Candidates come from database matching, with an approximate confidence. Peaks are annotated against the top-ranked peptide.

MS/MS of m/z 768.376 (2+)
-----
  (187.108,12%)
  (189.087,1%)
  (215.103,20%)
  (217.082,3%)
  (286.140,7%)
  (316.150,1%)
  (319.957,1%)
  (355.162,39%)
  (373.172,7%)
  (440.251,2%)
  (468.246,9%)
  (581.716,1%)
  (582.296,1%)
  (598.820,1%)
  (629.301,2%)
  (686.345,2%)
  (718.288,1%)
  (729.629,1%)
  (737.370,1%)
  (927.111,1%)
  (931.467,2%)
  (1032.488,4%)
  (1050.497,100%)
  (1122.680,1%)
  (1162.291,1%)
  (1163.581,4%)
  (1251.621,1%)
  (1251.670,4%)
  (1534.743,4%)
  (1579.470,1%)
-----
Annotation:
  737.370 y7
  1050.497 y10 +PSE
  1163.581 y11 +I
  582.296 y11 2+
  215.103 b2 +DV
  286.140 b3 +A
  373.172 b4 +S
  1032.488 y10-H2O
  355.162 b4-H2O
  468.246 b5-H2O
  187.108 a2
  189.087 internal ST
  217.082 internal SE
  316.150 internal ESV
Match: DVASIPSESSTESVK
Confidence: probable, 90%
Modifications: none | Molecular formula: C63H106N16O28 | Theoretical neutral mass: 1534.7362 Da | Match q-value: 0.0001 | Neutral mass: 1534.737 Da | Order taken from the database: D1-V2, P6-E8, S9-K15

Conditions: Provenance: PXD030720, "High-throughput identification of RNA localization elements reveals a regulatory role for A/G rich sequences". Sampled organism(s): Mus musculus. Digestion was done with trypsin. These spectra were measured on Q Exactive HF. These are deconvoluted peaks, so an ion of higher charge, the precursor included, can appear at its 1+ m/z.